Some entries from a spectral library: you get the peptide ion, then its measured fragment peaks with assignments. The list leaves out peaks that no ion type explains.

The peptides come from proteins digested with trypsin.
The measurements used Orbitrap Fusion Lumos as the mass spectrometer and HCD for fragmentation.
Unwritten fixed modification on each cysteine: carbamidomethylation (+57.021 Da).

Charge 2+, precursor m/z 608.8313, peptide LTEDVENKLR
86.10 74 L/I immonium
158.09 100 y1-NH3
175.12 55 y1
187.14 64 a2
197.13 23 b2-H2O
215.14 54 b2
501.77 33 y8 2+
552.29 65 y9 2+
659.39 33 y5
758.46 24 y6
873.48 32 y7
1002.52 44 y8
Confidence: confident

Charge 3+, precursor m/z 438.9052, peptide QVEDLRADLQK
101.07 14 a1
102.06 18 E immonium
129.10 80 y1-H2O
130.09 34 y1-NH3
147.11 50 y1
200.14 19 a2
210.12 14 b2-H2O
211.11 11 b2-NH3
258.15 14 y2-NH3
388.26 18 y3
422.26 100 y7 2+
432.90 31 parent-H2O 3+
454.20 43 b4-H2O
455.23 34 b8-H2O 2+
456.26 20 DLRA internal
479.77 28 y8 2+
535.29 27 y9-H2O 2+
544.29 57 y9 2+
Confidence: confident

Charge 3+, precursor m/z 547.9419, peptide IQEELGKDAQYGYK
129.10 51 y1-H2O
136.08 35 Y immonium
147.11 28 y1
225.12 19 b2-NH3
242.15 34 b2
259.09 15 EE internal
515.26 16 y9 2+
530.26 14 y4
571.80 23 y10 2+
636.32 15 y11 2+
691.83 35 y12-H2O 2+
700.84 88 y12 2+
729.36 15 y6
755.86 28 y13-H2O 2+
756.36 100 y13-NH3 2+
764.87 47 y13 2+
765.37 50 y13 2+ 13C
844.38 26 y7
1029.50 23 y9
Confidence: confident

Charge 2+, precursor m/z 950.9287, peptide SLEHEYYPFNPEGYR
110.07 27 H immonium
120.08 13 F immonium
136.08 32 Y immonium
173.13 14 a2
175.12 24 y1
201.12 13 b2
249.10 9 EH-H2O internal
267.11 29 EH internal
395.20 12 y3
396.15 10 EHE internal
439.23 17 a4
467.23 26 b4
568.27 9 a5
596.27 43 b5
621.30 17 y5
731.34 8 a6
759.33 27 b6
786.35 16 y12 2+
894.40 11 a7
922.40 24 b7
979.47 100 y8
1142.53 39 y9
1305.59 40 y10
1434.64 19 y11
Confidence: confident

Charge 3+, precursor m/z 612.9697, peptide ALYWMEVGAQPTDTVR
129.07 6 GA internal
136.08 26 Y immonium
157.13 44 a2
159.09 10 W immonium
175.12 8 y1
185.13 16 b2
201.12 9 TV internal
344.69 24 y6 2+
348.19 7 b3
350.15 7 YW internal
375.24 8 y3
399.71 7 y7-H2O 2+
490.26 6 y4
591.31 10 y5
670.35 7 y6-H2O
688.36 100 y6
794.36 7 b6
799.40 8 y7-NH3
816.42 7 y7
944.48 9 y9
950.45 7 b8
Confidence: confident